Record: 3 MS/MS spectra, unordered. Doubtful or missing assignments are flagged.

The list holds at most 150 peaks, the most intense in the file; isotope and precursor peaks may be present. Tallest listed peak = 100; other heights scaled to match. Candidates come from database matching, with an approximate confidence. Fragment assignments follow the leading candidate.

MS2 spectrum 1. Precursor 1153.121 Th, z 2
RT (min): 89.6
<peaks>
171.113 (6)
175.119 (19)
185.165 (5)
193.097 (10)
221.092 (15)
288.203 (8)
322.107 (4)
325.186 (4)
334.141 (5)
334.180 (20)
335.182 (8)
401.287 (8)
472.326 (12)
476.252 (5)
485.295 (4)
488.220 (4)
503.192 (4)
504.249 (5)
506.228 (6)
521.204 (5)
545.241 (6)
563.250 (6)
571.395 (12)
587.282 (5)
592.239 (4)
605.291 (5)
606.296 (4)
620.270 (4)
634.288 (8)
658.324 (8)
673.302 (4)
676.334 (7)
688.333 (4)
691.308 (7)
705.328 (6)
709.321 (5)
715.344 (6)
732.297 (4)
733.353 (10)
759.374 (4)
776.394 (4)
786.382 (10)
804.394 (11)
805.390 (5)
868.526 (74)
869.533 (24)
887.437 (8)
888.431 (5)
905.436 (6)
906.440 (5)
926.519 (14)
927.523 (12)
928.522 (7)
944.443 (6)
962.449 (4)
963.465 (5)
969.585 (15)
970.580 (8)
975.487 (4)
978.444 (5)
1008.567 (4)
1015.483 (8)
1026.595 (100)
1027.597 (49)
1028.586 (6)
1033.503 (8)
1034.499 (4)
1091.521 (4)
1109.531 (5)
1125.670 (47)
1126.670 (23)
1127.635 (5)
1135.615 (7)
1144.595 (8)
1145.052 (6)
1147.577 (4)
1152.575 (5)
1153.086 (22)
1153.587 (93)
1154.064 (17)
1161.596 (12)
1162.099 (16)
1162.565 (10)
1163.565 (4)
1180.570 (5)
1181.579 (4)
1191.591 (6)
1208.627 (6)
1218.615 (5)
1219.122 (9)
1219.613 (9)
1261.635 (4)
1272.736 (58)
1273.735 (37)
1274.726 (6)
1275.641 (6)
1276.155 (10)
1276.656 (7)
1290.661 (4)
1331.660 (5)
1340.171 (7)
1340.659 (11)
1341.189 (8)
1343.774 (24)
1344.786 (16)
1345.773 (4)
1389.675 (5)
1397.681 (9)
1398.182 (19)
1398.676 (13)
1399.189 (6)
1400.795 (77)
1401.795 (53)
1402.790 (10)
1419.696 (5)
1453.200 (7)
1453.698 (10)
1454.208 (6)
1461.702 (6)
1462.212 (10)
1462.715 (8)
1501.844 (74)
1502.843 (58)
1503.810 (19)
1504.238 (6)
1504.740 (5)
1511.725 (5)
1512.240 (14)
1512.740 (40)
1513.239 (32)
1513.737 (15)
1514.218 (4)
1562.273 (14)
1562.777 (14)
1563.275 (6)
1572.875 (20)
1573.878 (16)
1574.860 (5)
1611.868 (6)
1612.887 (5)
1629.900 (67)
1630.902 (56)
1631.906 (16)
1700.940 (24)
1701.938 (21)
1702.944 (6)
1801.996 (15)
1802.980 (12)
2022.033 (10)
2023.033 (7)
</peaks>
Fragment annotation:
b2	171.11
y1	175.12
y2	288.20
internal GM[+31.9898]T	322.11
internal IGM[+31.9898]	334.14
y3	401.29
y4	472.33
a5	476.25
b5	504.25
y5	571.40
b6-H2O	587.28
b6	605.29
b7-H2O	658.32
b7	676.33
b8-H2O	715.34
b8	733.35
a9	776.39
b9-H2O	786.38
b9	804.39
y8	868.53
y8 iso1	869.53
b10-H2O	887.44
b10	905.44
b10 iso1	906.44
b11-H2O	944.44
y9	969.59
y9 iso1	970.58
b12-H2O	1015.48
y10	1026.60
y10 iso1	1027.60
b12	1033.50
b12 iso1	1034.50
y11	1125.67
y11 iso1	1126.67
p-NH3²⁺	1144.60
a13	1152.58
b13-H2O	1162.57
b13-H2O iso1	1163.57
b13	1180.57
b13 iso1	1181.58
b14-H2O	1261.64
y12	1272.74
y12 iso1	1273.74
y13	1343.77
y13 iso1	1344.79
y14	1400.80
y14 iso1	1401.80
y14 iso2	1402.79
b16-H2O	1419.70
y15	1501.84
y15 iso1	1502.84
y16	1572.88
y16 iso1	1573.88
y17	1629.90
y17 iso1	1630.90
y17 iso2	1631.91
y18	1700.94
y18 iso1	1701.94
y18 iso2	1702.94
y19	1802.00
y21	2022.03
y21 iso1	2023.03
Assignment: AVIGM[+31.9898]TAGATGAFVGTPAEVALIR
Chance of being right: 90%
Competing matches: none
Mods: dioxidation on M5; Theoretical neutral mass: 2304.2148 Da; Explained intensity: 60%; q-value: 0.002; Organism: Homo sapiens

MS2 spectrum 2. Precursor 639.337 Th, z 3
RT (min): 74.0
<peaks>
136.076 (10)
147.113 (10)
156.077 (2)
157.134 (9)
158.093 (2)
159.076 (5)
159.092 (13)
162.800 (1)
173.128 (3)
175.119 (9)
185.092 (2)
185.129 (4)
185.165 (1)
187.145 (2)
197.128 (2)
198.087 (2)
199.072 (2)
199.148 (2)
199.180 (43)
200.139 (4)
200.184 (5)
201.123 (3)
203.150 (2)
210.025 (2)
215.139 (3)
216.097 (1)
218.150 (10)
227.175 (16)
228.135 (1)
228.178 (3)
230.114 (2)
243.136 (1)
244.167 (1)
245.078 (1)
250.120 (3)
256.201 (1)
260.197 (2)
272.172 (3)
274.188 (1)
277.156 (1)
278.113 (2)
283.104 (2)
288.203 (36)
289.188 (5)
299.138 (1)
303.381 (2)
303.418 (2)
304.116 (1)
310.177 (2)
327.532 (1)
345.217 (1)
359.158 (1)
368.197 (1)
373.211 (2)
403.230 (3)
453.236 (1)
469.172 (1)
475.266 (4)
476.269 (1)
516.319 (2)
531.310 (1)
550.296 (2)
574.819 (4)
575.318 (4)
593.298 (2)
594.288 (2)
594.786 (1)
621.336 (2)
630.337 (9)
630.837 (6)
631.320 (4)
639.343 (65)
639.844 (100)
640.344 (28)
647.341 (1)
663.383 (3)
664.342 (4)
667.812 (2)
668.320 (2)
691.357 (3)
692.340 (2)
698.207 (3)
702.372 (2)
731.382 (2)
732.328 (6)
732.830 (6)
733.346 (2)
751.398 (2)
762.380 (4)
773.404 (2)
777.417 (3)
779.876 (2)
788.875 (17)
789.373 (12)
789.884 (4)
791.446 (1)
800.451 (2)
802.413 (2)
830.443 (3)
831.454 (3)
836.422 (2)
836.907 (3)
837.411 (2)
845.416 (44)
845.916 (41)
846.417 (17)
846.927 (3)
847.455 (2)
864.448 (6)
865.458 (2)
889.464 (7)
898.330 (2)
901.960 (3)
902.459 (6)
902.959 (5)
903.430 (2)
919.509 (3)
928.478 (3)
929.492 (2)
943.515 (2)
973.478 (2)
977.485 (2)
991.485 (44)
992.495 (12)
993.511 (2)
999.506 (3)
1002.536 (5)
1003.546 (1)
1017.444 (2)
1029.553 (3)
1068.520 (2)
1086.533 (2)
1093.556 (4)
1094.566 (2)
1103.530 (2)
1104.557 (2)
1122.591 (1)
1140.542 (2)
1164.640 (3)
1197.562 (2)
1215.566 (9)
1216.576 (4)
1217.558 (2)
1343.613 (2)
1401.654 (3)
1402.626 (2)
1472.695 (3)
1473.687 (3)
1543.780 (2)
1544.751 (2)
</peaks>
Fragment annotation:
imm(Y)	136.08
y1	147.11
imm(W)	159.09
a2	199.18
y2-H2O	200.14
a2 iso1	200.18
y2-NH3	201.12
y2	218.15
b2	227.18
b2 iso1	228.18
y3	289.19
y4	475.27
y4 iso1	476.27
internal ILEH[+57.0215]	550.30
y11²⁺	667.81
y11²⁺ iso1	668.32
y12²⁺	732.33
y12²⁺ iso1	732.83
y7	762.38
y13-H2O²⁺	779.88
y13²⁺	788.88
y13²⁺ iso1	789.37
y14-H2O²⁺	836.42
y14-NH3²⁺	836.91
y14-NH3²⁺ iso1	837.41
y14²⁺	845.42
y14²⁺ iso1	845.92
y14²⁺ iso2	846.42
y15²⁺	901.96
y15²⁺ iso1	902.46
y15²⁺ iso2	902.96
y9	977.49
y10	1140.54
Assignment: LIILEH[+57.0215]YSQASEWAAK
Chance of being right: 70%
Competing matches: none

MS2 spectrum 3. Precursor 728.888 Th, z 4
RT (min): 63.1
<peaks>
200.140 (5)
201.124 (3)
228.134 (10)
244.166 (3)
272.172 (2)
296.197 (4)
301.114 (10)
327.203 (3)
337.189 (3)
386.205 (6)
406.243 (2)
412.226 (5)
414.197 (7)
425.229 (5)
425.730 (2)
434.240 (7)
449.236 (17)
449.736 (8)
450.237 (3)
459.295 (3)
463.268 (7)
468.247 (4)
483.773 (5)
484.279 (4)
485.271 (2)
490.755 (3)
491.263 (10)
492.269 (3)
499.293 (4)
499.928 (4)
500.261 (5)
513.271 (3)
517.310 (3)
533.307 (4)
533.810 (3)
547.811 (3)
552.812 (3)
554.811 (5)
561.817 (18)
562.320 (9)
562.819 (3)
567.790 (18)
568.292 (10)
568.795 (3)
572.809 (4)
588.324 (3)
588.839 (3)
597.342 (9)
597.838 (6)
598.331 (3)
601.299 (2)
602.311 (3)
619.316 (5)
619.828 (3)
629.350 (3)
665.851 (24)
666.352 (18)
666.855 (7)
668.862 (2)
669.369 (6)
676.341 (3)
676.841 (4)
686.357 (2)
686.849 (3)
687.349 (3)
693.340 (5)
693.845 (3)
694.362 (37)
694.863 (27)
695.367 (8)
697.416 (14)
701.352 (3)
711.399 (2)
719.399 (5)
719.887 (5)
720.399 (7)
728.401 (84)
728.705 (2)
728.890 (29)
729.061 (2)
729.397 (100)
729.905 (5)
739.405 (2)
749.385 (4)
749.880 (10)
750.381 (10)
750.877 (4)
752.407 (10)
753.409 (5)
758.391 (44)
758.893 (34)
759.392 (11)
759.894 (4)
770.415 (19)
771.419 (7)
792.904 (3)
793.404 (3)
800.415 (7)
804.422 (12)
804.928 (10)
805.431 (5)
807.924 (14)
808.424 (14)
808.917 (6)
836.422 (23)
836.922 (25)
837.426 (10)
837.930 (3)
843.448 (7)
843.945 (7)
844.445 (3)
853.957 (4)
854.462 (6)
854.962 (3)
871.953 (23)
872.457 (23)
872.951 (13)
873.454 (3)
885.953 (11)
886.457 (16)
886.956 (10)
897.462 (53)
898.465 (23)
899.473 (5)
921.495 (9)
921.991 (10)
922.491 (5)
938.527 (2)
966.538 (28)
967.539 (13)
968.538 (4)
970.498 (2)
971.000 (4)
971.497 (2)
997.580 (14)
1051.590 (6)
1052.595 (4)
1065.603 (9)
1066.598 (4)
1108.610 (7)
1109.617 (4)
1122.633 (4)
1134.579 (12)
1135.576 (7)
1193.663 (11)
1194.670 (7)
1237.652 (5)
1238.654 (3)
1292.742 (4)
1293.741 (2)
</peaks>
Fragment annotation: nothing assigned
Assignment: no confident match

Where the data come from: The sample was obtained from Homo sapiens. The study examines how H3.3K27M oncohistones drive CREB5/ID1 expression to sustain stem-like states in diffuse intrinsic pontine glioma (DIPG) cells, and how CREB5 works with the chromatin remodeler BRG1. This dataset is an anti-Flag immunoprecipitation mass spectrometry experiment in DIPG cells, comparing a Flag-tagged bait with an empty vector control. Cleavage enzyme: trypsin. These are HCD spectra acquired on Q Exactive HF.